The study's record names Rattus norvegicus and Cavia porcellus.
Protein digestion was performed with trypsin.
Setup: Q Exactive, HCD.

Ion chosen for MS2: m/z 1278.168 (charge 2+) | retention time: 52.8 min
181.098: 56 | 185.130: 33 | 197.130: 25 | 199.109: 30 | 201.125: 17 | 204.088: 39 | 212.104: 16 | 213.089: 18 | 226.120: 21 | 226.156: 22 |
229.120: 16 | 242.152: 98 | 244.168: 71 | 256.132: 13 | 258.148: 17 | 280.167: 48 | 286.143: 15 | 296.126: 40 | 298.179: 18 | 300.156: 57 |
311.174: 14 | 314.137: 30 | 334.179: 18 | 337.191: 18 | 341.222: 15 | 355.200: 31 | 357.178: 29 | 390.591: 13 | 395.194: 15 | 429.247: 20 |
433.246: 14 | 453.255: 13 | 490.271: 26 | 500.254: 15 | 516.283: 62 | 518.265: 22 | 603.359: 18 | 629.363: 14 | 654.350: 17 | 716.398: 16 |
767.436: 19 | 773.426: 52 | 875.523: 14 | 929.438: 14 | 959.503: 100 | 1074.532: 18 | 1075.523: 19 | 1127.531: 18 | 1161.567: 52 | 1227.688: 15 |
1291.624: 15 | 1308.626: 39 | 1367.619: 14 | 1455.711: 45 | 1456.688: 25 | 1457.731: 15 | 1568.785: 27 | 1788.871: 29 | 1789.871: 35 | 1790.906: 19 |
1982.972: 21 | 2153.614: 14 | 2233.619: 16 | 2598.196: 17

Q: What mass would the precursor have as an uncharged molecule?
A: Evaluating 2 × (m/z − 1.00728) gives 2554.321 Da.

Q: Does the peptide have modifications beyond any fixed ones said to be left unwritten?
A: No, there is none to report.

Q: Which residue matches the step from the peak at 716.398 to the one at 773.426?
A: Gap: 57.028 | Match: glycine (G) | Residue mass: 57.021

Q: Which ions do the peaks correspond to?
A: 244.168 [y(2)+], 429.247 [y(4)+], 516.283 [y(5)+], 629.363 [y(6)+], 716.398 [y(7)+], 773.426 [y(8)+], 959.503 [y(9)+], 1074.532 [y(10)+], 1161.567 [y(11)+], 1308.626 [y(12)+], 1455.711 [y(13)+], 1568.785 [y(14)+], 1788.871 [y(16)+], 242.152 [b(3)+], 767.436 [b(8)+], 226.156 [y(2)-H2O+], 355.200 [y(3)-NH3+], 258.148 [internal-TVG], 280.167 [internal-PTV-H2O], 296.126 [internal-DPT-H2O], 298.179 [internal-PTV], 300.156 [internal-ALD], 314.137 [internal-DPT], 334.179 [internal-GYL], 433.246 [internal-VGYL], 518.265 [internal-PTVGY], 1789.871 [y(16)+ isotope]

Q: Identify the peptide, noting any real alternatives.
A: GIALDPTVGYLFFSDWGSLSGQPK
How sure: 0.99

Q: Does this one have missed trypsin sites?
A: Count: 0.

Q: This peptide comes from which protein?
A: Low-density lipoprotein receptor-related protein 2 (Lrp2, P98158, Rattus norvegicus), residues 513 to 536; the same sequence is also encoded elsewhere (other genes: 1).

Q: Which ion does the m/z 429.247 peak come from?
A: The annotation at m/z 429.247 is y(4)+, which stands for the last 4 residues (GQPK), charge 1+.

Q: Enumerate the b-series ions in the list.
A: b3 and b8.